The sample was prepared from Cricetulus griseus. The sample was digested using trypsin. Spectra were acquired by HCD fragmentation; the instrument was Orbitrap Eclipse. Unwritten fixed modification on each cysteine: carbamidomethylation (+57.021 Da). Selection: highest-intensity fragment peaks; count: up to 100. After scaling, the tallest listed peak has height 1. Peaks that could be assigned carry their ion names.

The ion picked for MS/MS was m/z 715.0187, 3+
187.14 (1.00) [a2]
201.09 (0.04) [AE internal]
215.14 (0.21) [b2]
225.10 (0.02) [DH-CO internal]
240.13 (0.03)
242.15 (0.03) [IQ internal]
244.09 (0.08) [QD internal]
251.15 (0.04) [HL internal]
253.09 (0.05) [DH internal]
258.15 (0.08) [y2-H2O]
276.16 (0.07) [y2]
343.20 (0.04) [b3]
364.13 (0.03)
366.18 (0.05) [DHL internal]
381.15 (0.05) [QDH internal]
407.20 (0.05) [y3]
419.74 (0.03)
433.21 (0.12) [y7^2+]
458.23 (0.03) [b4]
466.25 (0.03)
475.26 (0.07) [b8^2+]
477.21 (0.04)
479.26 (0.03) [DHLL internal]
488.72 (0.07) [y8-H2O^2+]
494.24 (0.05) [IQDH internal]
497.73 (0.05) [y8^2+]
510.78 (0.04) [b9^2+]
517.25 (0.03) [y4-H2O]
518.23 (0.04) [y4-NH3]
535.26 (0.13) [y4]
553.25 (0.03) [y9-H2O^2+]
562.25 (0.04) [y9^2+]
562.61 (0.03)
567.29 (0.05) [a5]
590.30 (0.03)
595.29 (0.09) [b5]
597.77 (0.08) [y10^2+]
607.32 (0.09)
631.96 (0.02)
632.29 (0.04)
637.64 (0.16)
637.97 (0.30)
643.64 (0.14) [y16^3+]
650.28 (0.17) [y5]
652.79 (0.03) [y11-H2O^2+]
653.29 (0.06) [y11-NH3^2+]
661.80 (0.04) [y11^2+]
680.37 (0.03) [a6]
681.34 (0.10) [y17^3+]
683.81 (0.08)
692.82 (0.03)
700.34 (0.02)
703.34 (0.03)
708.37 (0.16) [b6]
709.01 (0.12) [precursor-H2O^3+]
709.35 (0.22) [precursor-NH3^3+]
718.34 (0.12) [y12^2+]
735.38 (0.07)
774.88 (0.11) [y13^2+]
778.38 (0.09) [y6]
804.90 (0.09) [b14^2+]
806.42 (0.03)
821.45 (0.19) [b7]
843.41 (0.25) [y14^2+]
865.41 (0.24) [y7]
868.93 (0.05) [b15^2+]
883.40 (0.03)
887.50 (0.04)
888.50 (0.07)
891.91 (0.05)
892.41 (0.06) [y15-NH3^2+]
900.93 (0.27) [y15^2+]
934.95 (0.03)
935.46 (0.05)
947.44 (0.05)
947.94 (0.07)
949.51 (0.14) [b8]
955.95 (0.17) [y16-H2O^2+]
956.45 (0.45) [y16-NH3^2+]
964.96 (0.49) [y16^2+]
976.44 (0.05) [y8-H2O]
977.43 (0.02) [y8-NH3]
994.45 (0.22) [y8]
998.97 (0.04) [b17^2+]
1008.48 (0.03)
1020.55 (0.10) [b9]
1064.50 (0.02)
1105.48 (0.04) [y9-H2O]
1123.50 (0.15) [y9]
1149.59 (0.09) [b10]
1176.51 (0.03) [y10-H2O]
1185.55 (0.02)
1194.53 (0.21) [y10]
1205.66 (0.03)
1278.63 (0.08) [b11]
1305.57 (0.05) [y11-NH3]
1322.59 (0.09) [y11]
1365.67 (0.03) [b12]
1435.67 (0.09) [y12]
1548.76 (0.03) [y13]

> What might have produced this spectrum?
TIQDHLLQAEESKDQMEK
Conf.: 99%